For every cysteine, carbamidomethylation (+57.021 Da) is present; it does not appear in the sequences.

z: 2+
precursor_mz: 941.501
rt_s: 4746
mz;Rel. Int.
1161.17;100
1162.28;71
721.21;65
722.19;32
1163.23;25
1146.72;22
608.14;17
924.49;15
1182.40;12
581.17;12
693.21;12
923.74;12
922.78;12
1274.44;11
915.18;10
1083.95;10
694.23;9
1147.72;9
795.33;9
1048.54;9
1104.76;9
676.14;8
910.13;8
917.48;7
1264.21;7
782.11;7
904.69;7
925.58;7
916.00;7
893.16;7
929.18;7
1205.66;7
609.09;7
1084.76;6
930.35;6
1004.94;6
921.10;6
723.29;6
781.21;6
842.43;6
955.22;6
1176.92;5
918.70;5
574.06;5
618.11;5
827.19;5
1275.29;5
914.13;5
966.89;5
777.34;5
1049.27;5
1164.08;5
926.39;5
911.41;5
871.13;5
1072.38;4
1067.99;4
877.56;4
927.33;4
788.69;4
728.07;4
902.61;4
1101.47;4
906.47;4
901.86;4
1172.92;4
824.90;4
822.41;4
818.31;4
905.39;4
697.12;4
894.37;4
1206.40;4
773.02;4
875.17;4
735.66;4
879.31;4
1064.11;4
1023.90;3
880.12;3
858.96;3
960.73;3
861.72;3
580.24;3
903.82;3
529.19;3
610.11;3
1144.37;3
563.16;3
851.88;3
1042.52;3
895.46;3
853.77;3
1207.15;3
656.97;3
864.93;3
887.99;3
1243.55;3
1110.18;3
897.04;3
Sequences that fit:
1. LFYLALPPSVYPSVCR (probable)
Mods: only the fixed ones
Neutral mass: 1880.987 Da
Peaks accounted for:
1161.17: y10
1162.28: y10 M+1
721.21: b6
722.19: b6 M+1
608.14: b5
581.17: y10++
693.21: a6
1274.44: y11
915.18: b8
916.00: b8 M+1
609.09: b5 M+1
781.21: y6
618.11: y5
1275.29: y11 M+1
1101.47: b10
818.31: b7

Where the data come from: Cleaved with trypsin. Fragment ions were generated by CID. Fragment m/z values are accurate only to about 0.5.